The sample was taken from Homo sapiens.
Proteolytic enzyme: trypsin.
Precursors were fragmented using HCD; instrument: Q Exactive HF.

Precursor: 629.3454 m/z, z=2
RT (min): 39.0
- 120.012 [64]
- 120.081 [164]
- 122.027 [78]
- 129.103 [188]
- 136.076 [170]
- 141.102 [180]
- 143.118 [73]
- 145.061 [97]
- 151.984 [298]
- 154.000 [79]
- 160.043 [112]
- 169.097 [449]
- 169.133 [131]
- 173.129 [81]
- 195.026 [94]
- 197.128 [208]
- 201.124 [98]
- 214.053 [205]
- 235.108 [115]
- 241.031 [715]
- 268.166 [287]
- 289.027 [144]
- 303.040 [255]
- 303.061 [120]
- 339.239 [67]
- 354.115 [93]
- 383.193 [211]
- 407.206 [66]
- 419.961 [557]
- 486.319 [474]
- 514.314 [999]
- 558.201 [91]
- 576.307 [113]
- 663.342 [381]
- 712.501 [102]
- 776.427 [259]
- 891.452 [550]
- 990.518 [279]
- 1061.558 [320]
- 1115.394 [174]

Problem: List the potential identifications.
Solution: {"VPAVDISSSLGGR": 0.99}

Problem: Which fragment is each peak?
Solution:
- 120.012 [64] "?"
- 120.081 [164] "?"
- 122.027 [78] "?"
- 129.103 [188] "?"
- 136.076 [170] "?"
- 141.102 [180] "?"
- 143.118 [73] "?"
- 145.061 [97] "?"
- 151.984 [298] "?"
- 154.000 [79] "?"
- 160.043 [112] "?"
- 169.097 [449] "?"
- 169.133 [131] "a2"
- 173.129 [81] "?"
- 195.026 [94] "?"
- 197.128 [208] "b2"
- 201.124 [98] "?"
- 214.053 [205] "?"
- 235.108 [115] "?"
- 241.031 [715] "?"
- 268.166 [287] "b3"
- 289.027 [144] "?"
- 303.040 [255] "?"
- 303.061 [120] "?"
- 339.239 [67] "?"
- 354.115 [93] "?"
- 383.193 [211] "internal-PAVD"
- 407.206 [66] "?"
- 419.961 [557] "?"
- 486.319 [474] "?"
- 514.314 [999] "?"
- 558.201 [91] "?"
- 576.307 [113] "y6"
- 663.342 [381] "y7"
- 712.501 [102] "?"
- 776.427 [259] "y8"
- 891.452 [550] "y9"
- 990.518 [279] "y10"
- 1061.558 [320] "y11"
- 1115.394 [174] "?"

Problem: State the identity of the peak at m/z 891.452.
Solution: The peak at m/z 891.452 comes from y9, that is, the last 9 residues (DISSSLGGR), charge 1+.

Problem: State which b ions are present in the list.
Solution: b2 and b3.